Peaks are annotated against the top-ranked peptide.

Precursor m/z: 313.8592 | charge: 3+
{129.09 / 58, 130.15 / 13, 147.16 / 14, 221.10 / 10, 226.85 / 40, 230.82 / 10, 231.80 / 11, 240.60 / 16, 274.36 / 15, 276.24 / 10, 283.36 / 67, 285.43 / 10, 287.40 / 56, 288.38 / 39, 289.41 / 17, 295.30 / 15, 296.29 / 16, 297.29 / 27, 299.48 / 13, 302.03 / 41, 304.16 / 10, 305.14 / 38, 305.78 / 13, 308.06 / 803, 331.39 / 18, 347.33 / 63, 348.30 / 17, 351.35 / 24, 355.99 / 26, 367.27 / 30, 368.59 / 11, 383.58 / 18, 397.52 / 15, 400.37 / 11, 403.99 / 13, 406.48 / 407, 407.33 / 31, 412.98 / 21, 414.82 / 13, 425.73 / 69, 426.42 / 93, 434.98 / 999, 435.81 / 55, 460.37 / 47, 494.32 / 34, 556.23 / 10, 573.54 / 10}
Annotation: {"347.33": "y3 +SIK", "460.37": "y4 +L", "287.40": "y5 2+ +I", "355.99": "y6 2+ +H", "406.48": "y7 2+ +T", "434.98": "y8 2+ +G", "129.09": "b2 +AG", "367.27": "b4 +TH", "297.29": "b6 2+ +IL", "308.06": "p-H2O 3+"}
Possible identities:
1) AGTHILSIK (near certain)
Calculated monoisotopic mass: 938.5549 Da
Mass error: +0.9 ppm
Share of listed intensity explained: 74%
Bonds covered: 6 of 8
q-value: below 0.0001
Measured neutral mass: 938.556 Da
Order taken from the database: S7-K9

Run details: The analysed material came from Magallana gigas. Conditions of this sample: material: gill mitochondria; extract: phosphoprotein-enriched mitochondrial proteins. For digestion, trypsin was used. Low-resolution MS/MS; allow 0.5 m/z on fragment masses.